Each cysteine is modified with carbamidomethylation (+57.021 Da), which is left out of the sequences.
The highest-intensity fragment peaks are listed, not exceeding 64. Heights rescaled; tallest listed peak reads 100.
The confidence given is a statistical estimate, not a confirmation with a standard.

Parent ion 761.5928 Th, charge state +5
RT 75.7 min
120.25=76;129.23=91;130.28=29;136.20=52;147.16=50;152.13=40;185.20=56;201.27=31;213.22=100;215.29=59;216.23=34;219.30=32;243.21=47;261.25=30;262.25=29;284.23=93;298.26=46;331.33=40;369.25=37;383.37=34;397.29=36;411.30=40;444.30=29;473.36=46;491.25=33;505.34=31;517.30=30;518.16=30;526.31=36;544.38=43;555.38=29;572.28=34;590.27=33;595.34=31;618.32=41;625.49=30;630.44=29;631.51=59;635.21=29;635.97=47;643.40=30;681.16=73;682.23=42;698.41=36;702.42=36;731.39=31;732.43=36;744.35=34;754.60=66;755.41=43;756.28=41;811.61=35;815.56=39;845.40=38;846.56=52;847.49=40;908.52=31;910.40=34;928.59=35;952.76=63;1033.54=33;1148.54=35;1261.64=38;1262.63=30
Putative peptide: ELEKLENSLGGIKDM(+15.99)GGLPDALFVIDADHEHIAIK (prob. 90%)
Formula: C168H271N43O55S
Explained intensity: 19%
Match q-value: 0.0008
Source protein: Small ribosomal subunit protein uS2 (rpsB, P0A7V2)
Position in protein: 140-174
Peak annotations: 120.25 = Imm-F | 147.16 = y1+ | 215.29 = a2+ | 243.21 = b2+ | 331.33 = y3+ | 444.30 = y4+ | 952.76 = y17++ | 1033.54 = y9+ | 1148.54 = y10+ | 1261.64 = y11+ | 1262.63 = y11+ isotope

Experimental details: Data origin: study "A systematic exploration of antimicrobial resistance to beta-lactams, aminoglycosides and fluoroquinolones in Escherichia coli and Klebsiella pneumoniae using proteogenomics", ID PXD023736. The sample material stems from Escherichia coli. The protein sample was treated with trypsin for digestion. Data were collected with HCD fragmentation on Orbitrap Fusion Lumos. Expect fragment mass errors of up to 0.5 m/z.